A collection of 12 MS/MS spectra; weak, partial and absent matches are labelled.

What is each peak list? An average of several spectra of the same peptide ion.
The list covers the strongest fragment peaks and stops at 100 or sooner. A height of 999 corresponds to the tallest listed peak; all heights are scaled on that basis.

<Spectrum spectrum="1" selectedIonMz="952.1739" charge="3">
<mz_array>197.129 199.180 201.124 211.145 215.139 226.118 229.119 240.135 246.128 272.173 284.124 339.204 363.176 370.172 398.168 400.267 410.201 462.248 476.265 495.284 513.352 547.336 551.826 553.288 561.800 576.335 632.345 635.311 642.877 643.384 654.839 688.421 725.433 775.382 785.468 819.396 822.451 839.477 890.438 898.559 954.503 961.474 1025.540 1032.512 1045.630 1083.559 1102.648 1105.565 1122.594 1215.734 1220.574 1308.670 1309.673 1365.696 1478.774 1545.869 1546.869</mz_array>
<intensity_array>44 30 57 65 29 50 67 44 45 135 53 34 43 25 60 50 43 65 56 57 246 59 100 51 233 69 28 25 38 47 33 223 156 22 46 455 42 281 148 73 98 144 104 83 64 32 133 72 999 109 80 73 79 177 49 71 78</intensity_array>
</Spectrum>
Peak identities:
mz,ion
201.12,DL-CO internal
211.15,b2
229.12,DL internal
272.17,y2
284.12,PAD internal
398.17,PADN internal
400.27,y3
513.35,y4
553.29,y10-NH3(2+)
561.80,y10(2+)
654.84,y11(2+)
725.43,y6
822.45,y7-NH3
839.48,y7
954.50,y8
1025.54,y9
1083.56,y19(2+)
1105.57,y10-NH3
1122.59,y10
1308.67,y11
1309.67,y11 iso1
1365.70,y12
1478.77,y13
Proposed sequence: LPQ(deam)HVLPLFGLC(cam)LGWPADNPDLKPR
How sure: 95%
Modified residues: deamidation on Q3 and carbamidomethylation on C12; Molecular formula: C133H204N34O34S; Protein's organism: Escherichia coli

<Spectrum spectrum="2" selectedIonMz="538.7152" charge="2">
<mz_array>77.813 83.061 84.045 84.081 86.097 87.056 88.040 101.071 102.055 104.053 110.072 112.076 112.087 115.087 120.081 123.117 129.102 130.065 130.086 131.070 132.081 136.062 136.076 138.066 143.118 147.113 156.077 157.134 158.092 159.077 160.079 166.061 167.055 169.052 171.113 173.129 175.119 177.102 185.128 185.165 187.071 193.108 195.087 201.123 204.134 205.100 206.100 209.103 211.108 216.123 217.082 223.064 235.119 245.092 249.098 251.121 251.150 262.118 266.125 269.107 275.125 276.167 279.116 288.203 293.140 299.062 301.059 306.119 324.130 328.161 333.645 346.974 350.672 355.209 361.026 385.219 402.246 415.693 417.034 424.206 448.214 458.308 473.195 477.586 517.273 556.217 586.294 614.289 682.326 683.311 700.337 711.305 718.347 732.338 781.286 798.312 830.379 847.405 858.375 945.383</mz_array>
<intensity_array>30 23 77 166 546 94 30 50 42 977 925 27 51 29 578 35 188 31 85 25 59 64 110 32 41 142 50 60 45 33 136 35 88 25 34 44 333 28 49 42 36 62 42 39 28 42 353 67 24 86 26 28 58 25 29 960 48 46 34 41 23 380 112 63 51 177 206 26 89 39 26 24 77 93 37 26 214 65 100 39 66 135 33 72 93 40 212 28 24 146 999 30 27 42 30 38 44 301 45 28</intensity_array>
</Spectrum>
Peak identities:
mz,ion
86.10,imm L/I
87.06,imm N
88.04,imm D
104.05,imm M
112.09,imm R-NH3
120.08,imm F
158.09,y1-NH3
175.12,y1
251.12,a2
262.12,FN internal
279.12,b2
288.20,y2
350.67,y6-H3PO4(2+)
385.22,y3-NH3
402.25,y3
424.21,y7-H3PO4(2+)
473.20,y7(2+)
517.27,y4
586.29,y5-H3PO4
700.34,y6-H3PO4
781.29,y6-NH3
798.31,y6
847.41,y7-H3PO4
945.38,y7
Proposed sequence: MFNS(ph)DNLR
How sure: 99%
Modified residues: phosphorylation on S4; Molecular formula: C41H66N13O17PS; Protein's organism: Escherichia coli

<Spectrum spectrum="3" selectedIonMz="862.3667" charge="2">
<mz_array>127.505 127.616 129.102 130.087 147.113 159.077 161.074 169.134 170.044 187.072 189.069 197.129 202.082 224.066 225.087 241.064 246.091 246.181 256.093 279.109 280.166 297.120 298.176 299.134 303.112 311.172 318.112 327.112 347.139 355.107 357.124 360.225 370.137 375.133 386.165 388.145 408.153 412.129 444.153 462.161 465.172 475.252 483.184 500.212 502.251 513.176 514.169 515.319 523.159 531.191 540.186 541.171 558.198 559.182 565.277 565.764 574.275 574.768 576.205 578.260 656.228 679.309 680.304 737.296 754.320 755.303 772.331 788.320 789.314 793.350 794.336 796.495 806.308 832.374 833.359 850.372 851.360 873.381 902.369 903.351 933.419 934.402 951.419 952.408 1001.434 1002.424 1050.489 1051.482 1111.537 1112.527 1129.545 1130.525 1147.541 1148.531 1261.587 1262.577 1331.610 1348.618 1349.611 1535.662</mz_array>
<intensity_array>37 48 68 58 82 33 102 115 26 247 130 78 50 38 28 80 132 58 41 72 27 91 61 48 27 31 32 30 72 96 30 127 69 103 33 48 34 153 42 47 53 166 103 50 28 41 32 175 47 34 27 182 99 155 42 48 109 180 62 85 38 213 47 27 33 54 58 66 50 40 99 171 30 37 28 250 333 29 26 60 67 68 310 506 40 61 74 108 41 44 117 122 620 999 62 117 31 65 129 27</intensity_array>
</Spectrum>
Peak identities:
mz,ion
129.10,y1-H2O
130.09,y1-NH3
147.11,y1
161.07,a2
189.07,b2
246.18,y2
318.11,b3
360.23,y3
475.25,y4
850.37,y7
1535.66,y14
Proposed sequence: MGESN(deam)PVTGNTC(cam)DNVK
How sure: 60%
Other possibilities: MGESNPVTGN(deam)TC(cam)DNVK - 30%
Protein's organism: Escherichia coli

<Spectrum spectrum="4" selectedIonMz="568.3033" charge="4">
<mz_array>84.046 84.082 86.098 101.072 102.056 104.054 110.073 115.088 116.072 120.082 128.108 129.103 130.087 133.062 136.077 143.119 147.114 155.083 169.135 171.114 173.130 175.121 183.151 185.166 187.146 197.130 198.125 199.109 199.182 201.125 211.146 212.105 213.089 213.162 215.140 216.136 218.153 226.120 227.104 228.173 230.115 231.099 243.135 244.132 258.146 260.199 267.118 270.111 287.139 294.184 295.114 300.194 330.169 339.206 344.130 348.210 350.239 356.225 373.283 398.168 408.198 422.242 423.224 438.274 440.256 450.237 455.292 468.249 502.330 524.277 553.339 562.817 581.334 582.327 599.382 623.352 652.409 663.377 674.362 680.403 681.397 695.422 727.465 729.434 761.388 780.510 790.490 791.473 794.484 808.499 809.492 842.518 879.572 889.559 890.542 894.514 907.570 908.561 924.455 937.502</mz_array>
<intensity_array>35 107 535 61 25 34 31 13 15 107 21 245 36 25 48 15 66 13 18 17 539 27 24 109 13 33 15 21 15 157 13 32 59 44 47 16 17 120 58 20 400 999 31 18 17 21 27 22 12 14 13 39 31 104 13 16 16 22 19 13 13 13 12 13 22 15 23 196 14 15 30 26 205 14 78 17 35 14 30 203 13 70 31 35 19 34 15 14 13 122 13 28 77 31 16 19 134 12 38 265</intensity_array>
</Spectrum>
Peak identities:
mz,ion
84.05,imm E-H2O
84.08,imm K-NH3
86.10,imm L/I
102.06,imm E
110.07,imm H
129.10,y1-H2O
130.09,y1-NH3
136.08,imm Y
147.11,y1
173.13,a2
187.15,y3(2+)
201.13,b2
260.20,y2
300.19,y5(2+)
356.23,ELL internal
373.28,y3
440.26,b4-H2O
502.33,y4
599.38,y5
Proposed sequence: LSKEYDHIKDVN(deam)DLPELLK
How sure: 90%
Modified residues: deamidation on N12; Molecular formula: C102H164N24O34; Protein's organism: Escherichia coli

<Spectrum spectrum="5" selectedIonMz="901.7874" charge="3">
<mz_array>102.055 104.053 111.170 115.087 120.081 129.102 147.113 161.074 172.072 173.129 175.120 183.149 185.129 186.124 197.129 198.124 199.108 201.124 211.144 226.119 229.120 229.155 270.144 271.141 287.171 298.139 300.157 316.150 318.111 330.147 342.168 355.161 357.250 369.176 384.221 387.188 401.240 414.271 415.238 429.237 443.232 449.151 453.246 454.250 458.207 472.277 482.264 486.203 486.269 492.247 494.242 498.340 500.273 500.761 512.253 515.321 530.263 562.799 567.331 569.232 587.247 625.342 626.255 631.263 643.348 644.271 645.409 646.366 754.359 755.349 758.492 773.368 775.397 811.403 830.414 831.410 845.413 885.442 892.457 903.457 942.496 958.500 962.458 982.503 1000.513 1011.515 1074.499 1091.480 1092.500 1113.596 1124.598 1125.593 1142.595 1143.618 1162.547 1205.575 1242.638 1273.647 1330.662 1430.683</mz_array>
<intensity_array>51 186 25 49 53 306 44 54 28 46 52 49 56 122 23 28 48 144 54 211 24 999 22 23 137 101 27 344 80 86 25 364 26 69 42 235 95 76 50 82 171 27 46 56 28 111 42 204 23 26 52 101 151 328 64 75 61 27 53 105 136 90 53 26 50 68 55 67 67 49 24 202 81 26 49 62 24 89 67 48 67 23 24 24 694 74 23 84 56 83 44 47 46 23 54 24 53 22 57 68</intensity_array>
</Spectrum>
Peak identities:
mz,ion
102.06,imm E
104.05,imm M
173.13,a2
185.13,IA internal
186.12,GK internal
198.12,PQ-CO internal
199.11,PT internal
201.12,b2
211.14,y2-H2O
226.12,PQ internal
229.12,DI internal
229.16,y2
270.14,APT internal
287.17,TGK internal
298.14,b3-H2O
300.16,DIA internal
316.15,b3
318.11,GME internal
330.15,PTM internal
355.16,PQE internal
357.25,y3
384.22,TGKP internal
387.19,SDIA internal
401.24,a4
414.27,y4
429.24,b4
443.23,y8-H2O(2+)
449.15,MGME internal
472.28,a5
482.26,b5-H2O
486.20,PQEM internal
492.25,y9-NH3(2+)
500.27,b5
500.76,y9(2+)
515.32,y5
530.26,PTMLS internal
587.25,PQEMT internal
643.35,PTMLSL internal
644.27,PQEMTG internal
646.37,y6
775.40,y7
811.40,b8-H2O
885.44,y8-H2O
903.46,y8
942.50,b9
982.50,y9-H2O
1000.51,y9
1011.52,b10-H2O
1113.60,y10
1124.60,b11-H2O
1125.59,b11-H2O iso1
1142.60,b11
1242.64,y11
1273.65,b12
1330.66,b13
1430.68,y13
Proposed sequence: LSDIAPTMLSLMGMEIPQEMTGKPL
How sure: 99%
Modified residues: none; Molecular formula: C117H199N27O37S4; Protein's organism: Escherichia coli

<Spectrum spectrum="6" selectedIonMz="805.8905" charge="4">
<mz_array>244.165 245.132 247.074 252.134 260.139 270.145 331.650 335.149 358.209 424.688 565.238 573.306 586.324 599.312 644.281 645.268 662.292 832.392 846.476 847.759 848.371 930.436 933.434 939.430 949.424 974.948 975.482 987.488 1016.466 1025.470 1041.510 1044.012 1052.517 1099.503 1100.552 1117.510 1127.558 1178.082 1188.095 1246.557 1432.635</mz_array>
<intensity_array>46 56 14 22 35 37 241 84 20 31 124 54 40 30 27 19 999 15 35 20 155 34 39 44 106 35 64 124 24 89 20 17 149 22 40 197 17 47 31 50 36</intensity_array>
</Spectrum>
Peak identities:
mz,ion
245.13,b2
252.13,PAT-H2O internal
270.15,PAT internal
331.65,y5(2+)
335.15,y2
424.69,y6(2+)
565.24,y4
573.31,b5
644.28,y5-H2O
645.27,y5-NH3
662.29,y5
848.37,y6
930.44,y15-H2O(2+)
939.43,y15(2+)
949.42,y7
974.95,y16(2+)
987.49,b9
1016.47,y17-H2O(2+)
1025.47,y17(2+)
1044.01,b19-NH3(2+)
1052.52,b19(2+)
1099.50,y9-H2O
1117.51,y9
1127.56,b21-H2O(2+)
1178.08,b22-H2O(2+)
1246.56,y10
1432.64,y11
Proposed sequence: LMTNLKN(deam)GNLATASTEKWEPATWPTEC(cam)R
How sure: 75%
Other possibilities: LMTNLKNGN(deam)LATASTEKWEPATWPTEC(cam)R - 25%
Protein's organism: Escherichia coli

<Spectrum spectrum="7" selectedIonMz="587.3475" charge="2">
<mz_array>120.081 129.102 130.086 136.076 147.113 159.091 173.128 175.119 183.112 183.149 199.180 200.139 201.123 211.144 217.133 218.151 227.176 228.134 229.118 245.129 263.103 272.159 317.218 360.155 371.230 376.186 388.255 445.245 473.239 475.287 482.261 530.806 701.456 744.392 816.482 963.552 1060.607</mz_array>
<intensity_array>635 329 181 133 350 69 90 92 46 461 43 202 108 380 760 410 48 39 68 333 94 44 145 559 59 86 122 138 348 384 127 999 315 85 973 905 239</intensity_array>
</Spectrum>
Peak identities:
mz,ion
120.08,imm F
129.10,y1-H2O
130.09,y1-NH3
147.11,y1
183.15,a2
199.18,II-CO internal
200.14,y2-H2O
201.12,y2-NH3
211.14,b2
217.13,PF-CO internal
218.15,y2
227.18,II internal
229.12,DI internal
245.13,PF internal
263.10,FD internal
272.16,ISA internal
317.22,y3
360.16,PFD internal
371.23,y4-NH3
376.19,FDI internal
388.26,y4
445.25,a4
473.24,b4
475.29,y5
530.81,y10(2+)
701.46,y7
816.48,y8
963.55,y9
1060.61,y10
Proposed sequence: LPFDIISAVAK
How sure: 99%
Modified residues: none; Molecular formula: C56H92N12O15

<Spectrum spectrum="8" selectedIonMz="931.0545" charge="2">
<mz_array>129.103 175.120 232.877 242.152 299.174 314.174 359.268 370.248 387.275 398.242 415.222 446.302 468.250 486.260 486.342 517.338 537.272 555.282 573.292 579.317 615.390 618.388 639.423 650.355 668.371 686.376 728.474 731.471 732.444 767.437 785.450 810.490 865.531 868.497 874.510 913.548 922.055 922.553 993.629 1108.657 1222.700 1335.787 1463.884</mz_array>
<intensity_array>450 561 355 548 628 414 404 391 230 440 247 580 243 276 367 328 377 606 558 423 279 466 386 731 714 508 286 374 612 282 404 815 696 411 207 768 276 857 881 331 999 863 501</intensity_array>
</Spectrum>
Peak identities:
mz,ion
175.12,y1
242.15,b2
299.17,b3
370.25,y3-NH3
387.28,y3
398.24,b4
486.34,y4
615.39,y5
639.42,b6
728.47,y6
732.44,y12(2+)
810.49,y14(2+)
865.53,y7
868.50,b8
922.06,precursor-H2O(2+)
922.55,precursor-NH3(2+)
993.63,y8
1108.66,y9
1222.70,y10
1335.79,y11
1463.88,y12
Proposed sequence: LQGVKINDKHIEVIVR
How sure: 99%
Modified residues: none; Molecular formula: C83H145N25O23; Protein's organism: Escherichia coli

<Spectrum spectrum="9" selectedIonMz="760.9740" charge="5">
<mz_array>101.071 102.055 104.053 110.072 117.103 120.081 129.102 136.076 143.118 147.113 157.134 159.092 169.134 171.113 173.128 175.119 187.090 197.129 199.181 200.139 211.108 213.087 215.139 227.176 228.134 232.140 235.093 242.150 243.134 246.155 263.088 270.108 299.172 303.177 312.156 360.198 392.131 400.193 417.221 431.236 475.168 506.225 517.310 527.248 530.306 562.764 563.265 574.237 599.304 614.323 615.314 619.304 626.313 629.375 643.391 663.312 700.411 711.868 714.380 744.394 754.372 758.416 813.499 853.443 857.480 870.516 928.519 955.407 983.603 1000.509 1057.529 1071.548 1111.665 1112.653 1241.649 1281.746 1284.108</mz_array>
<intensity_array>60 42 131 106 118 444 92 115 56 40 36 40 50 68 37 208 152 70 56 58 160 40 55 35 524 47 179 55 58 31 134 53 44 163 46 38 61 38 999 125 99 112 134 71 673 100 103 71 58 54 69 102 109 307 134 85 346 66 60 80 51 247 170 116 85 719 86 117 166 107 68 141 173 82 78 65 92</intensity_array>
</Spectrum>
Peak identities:
mz,ion
101.07,imm Q
102.06,imm E
104.05,imm M
110.07,imm H
120.08,imm F
175.12,y1
232.14,y2
235.09,a2
263.09,b2
299.17,LGQ internal
360.20,y3
392.13,b3
400.19,y4-NH3
417.22,y4
475.17,b4-H2O
530.31,y5
574.24,b5-H2O
599.30,PVTSVD internal
643.39,y6
758.42,y7
857.48,y8
Proposed sequence: MMETVFFALDDAEQLFAHHQPTPVTSVDLLGQGR
How sure: 90%
Modified residues: none; Molecular formula: C169H258N44O52S2; Protein's organism: Escherichia coli

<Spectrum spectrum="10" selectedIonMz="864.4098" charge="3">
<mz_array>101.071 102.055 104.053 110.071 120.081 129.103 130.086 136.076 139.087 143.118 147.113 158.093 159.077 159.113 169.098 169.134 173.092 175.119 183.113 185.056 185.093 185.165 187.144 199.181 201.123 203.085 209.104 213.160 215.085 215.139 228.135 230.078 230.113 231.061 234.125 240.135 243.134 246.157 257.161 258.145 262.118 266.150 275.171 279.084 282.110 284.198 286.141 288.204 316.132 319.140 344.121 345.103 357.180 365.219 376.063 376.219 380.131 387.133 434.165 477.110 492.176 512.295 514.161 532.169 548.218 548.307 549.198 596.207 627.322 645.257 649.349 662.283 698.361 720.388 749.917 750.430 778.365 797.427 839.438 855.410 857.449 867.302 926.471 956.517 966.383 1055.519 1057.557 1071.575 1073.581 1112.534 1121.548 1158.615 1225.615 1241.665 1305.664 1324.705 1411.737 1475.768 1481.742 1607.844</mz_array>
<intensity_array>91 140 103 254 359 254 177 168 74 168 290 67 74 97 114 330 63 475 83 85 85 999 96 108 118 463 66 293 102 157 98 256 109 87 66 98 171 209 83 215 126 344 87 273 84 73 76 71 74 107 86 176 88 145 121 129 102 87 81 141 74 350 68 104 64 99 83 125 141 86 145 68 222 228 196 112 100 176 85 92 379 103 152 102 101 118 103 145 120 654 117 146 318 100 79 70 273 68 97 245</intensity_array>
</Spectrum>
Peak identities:
mz,ion
102.06,imm E
104.05,imm M
110.07,imm H
158.09,y1-NH3
175.12,y1
215.09,b2-CH4SO
240.14,ASV-H2O internal
258.15,ASV internal
279.08,b2
286.14,VAD internal
316.13,b3-CH4SO
380.13,b3
512.30,y4
596.21,b5
627.32,y5
698.36,y6
797.43,y7
867.30,b8-H2O
926.47,y8
966.38,b9-H2O
1055.52,y9
1112.53,y10
1225.62,y11
1607.84,y15
Proposed sequence: M(ox)MTTDMASVPVSVIGEEVADLSHR
How sure: 55%
Other possibilities: MM(ox)TTDMASVPVSVIGEEVADLSHR - 45%
Protein's organism: Escherichia coli

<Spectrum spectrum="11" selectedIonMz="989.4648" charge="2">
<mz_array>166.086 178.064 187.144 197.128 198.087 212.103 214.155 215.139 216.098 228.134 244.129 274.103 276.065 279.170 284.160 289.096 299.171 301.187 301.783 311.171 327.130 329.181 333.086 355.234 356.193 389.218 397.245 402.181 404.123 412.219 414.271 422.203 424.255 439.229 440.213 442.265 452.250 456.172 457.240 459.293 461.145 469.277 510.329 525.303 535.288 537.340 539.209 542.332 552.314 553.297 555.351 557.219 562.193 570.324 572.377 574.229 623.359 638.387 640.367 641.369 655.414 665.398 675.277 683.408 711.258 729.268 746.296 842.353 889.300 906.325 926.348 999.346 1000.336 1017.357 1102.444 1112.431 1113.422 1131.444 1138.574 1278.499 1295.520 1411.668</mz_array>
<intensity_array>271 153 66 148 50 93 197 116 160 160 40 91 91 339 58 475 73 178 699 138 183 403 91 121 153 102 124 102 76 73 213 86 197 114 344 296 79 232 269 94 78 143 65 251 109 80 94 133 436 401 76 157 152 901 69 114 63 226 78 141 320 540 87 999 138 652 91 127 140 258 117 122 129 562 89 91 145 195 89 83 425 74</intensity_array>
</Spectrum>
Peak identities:
mz,ion
166.09,y1
187.14,a2
197.13,b2-H2O
198.09,TGG-H2O internal
215.14,b2
216.10,TGG internal
228.13,GGL internal
274.10,TGD internal
279.17,y2
299.17,GLQ internal
301.19,a4
311.17,b4-H2O
327.13,PND internal
329.18,b4
333.09,GDC(cam) internal
355.23,LQL internal
356.19,GGLQ internal
389.22,y3-H2O
402.18,C(cam)QL internal
404.12,DC(cam)Q internal
414.27,a5
424.26,b5-H2O
440.21,LPND internal
442.27,b5
456.17,PNDE internal
461.15,GDC(cam)Q internal
542.33,a6
552.31,b6-H2O
553.30,b6-NH3
557.22,PNDET internal
570.32,b6
655.41,a7
665.40,b7-H2O
683.41,b7
1138.57,b11
1278.50,y11-NH3
1295.52,y11
1411.67,b14
Proposed sequence: LTGGLQLPNDETGDC(cam)QLF
How sure: 99%
Modified residues: carbamidomethylation on C15; Molecular formula: C84H132N22O31S; Protein's organism: Escherichia coli

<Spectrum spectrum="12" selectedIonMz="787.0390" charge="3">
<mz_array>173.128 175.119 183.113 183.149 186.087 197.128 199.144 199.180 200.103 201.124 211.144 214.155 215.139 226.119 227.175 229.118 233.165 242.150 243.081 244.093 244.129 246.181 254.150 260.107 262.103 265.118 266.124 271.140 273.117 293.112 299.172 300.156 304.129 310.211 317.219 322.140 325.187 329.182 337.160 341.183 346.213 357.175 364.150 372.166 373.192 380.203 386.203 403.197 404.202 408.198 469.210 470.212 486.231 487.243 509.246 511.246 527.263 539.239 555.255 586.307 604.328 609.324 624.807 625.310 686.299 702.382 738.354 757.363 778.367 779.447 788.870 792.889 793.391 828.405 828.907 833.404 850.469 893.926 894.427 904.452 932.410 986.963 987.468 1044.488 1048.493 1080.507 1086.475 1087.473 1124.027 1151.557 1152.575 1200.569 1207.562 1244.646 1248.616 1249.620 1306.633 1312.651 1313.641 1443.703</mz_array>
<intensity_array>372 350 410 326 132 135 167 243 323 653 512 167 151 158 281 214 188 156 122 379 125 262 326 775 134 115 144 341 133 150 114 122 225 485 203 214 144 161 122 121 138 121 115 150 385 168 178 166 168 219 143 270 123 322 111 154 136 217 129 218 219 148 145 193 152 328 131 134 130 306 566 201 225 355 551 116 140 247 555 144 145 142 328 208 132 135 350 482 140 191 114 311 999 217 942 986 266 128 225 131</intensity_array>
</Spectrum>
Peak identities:
mz,ion
173.13,a2
183.11,b2-H2O
200.10,AAG internal
201.12,b2
242.15,AGL internal
244.09,DAG internal
246.18,y2
254.15,b3-H2O
266.12,AGH internal
271.14,AAAG internal
300.16,EAV internal
317.22,y3
337.16,AAGH internal
357.18,DAGL internal
364.15,YEA internal
555.26,b5-H2O
609.32,y5
624.81,y12(2+)
625.31,y12(2+) iso1
686.30,b6-H2O
757.36,y15(2+)
792.89,y16(2+)
793.39,y16(2+) iso1
828.41,y17(2+)
828.91,y17(2+) iso1
850.47,y8
893.93,y18(2+)
986.96,y19(2+)
987.47,y19(2+) iso1
1044.49,y20(2+)
1151.56,y11
1152.58,y11 iso1
1248.62,y12
1249.62,y12 iso1
Proposed sequence: LSAN(deam)WMAAAGHPGEDAGLYEAVK
How sure: 99%
Modified residues: deamidation on N4; Molecular formula: C104H155N27O34S; Protein's organism: Escherichia coli

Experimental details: organism=Escherichia coli. Precursor fragmentation: HCD.